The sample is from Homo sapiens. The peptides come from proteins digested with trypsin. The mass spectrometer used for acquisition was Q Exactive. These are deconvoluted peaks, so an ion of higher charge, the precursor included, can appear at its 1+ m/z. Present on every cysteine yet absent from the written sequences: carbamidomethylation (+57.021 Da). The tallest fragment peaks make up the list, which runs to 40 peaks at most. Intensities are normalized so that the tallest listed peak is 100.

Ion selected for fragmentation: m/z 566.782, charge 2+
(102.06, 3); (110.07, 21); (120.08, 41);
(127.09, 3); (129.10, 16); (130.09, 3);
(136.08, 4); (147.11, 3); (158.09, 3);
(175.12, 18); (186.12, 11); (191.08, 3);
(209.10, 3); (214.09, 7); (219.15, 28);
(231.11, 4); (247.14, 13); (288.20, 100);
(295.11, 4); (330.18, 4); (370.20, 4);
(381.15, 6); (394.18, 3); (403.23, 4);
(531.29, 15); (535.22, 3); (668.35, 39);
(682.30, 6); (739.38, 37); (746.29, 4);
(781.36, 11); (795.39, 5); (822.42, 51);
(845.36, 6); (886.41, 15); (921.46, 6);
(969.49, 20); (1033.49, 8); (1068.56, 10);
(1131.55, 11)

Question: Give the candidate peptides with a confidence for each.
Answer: VFM(ox)AHQDLR (secure, 99%)

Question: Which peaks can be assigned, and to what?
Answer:
288.20: y2
822.42: y7-CH4SO
120.08: F immonium
668.35: y5
739.38: y6
219.15: a2
110.07: H immonium
969.49: y8-CH4SO
175.12: y1
531.29: y4
886.41: y7
247.14: b2
781.36: b7-CH4SO
1033.49: y8
845.36: b7
381.15: internal HQD
330.18: b3-CH4SO
403.23: y3
295.11: internal FM(ox)
370.20: y6++
394.18: b3
158.09: y1-NH3
209.10: internal AH

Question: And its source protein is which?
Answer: Histone-lysine N-methyltransferase EHMT1 (EHMT1, Q9H9B1), residues 1212 to 1220.